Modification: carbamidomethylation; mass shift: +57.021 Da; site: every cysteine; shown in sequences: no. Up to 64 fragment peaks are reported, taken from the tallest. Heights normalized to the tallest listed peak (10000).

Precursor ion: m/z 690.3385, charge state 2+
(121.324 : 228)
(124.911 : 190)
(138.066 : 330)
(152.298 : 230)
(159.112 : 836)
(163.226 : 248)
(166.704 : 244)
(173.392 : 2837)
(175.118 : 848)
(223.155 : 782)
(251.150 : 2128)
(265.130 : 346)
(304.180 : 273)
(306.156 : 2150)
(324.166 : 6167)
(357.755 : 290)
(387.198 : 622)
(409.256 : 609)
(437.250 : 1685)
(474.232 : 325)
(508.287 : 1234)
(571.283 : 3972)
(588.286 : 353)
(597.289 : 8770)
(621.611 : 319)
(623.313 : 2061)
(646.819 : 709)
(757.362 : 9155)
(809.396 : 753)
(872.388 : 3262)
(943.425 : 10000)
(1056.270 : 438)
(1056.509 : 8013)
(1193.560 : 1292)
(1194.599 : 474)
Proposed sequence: SVHLADWPSPDR (secure, 99%)
Molecular formula: C61H90N18O19; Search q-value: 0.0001; Species: Ferrimicrobium acidiphilum; Neutral mass: 1378.662 Da; Order not shown by the fragments: P10-D11
Peak assignments: y8 943.425 | y6 757.362 | y10^2 597.289 | y9 1056.509 | b3 324.166 | y5 571.283 | y7 872.388 | b3-18 306.156 | int(HL) 251.150 | b6 623.313 | b4 437.250 | y10 1193.560 | b5 508.287 | y1 175.118 | a2 159.112 | int(HL-28) 223.155 | b7 809.396 | y11^2 646.819 | y3 387.198 | a4 409.256 | y10-18^2 588.286 | y4 474.232

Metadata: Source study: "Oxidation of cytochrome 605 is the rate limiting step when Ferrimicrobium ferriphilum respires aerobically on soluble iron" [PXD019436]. Sample from Ferrimicrobium acidiphilum DSM 19497. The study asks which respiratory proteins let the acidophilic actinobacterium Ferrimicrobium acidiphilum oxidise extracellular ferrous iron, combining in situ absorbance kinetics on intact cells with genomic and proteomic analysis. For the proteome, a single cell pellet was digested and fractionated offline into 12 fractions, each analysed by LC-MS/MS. The sample was digested using trypsin. For these measurements the instrument was Orbitrap Fusion and fragmentation was done by HCD.